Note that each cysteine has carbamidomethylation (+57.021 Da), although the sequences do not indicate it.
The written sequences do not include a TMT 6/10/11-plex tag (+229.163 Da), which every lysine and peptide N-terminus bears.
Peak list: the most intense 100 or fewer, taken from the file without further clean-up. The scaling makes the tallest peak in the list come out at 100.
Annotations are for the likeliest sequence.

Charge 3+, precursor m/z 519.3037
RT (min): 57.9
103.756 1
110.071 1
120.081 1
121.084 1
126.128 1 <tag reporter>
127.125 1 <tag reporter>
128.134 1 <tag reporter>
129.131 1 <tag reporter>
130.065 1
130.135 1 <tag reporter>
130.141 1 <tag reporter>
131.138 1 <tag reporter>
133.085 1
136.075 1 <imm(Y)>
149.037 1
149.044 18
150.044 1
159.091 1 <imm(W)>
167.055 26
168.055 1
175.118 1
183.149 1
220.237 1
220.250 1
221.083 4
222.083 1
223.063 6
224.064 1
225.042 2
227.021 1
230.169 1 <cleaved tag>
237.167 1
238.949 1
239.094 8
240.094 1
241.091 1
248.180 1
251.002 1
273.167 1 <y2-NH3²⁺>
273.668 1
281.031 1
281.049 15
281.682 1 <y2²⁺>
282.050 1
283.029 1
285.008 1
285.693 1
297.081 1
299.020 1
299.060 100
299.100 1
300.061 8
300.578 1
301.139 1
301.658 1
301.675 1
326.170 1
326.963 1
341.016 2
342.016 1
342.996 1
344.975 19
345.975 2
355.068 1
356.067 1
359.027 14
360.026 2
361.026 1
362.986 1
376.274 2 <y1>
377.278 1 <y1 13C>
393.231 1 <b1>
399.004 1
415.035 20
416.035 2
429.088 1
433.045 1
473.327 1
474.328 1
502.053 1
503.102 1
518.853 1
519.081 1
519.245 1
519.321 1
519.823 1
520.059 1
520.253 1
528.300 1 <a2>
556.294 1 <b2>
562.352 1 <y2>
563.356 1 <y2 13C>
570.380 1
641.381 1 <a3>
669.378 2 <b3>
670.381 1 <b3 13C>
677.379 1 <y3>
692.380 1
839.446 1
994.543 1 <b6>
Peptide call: YYLPLDWK
Assignment confidence: very likely, 90%
Competing matches: none in contention
Calculated mass: 1554.8852 Da
Error: +2.6 ppm
Matched intensity: 4%
Bonds covered: 6 of 7
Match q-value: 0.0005
Species: Oceanidesulfovibrio marinus

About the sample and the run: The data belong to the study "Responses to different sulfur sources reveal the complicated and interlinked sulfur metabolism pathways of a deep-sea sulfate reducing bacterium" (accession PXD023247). The sample was obtained from Oceanidesulfovibrio marinus. The sample: run type: fraction series; strain: CS1; material: cells. Protein digestion was performed with trypsin. Peptides were fragmented with HCD and the spectra were recorded on Q Exactive Plus.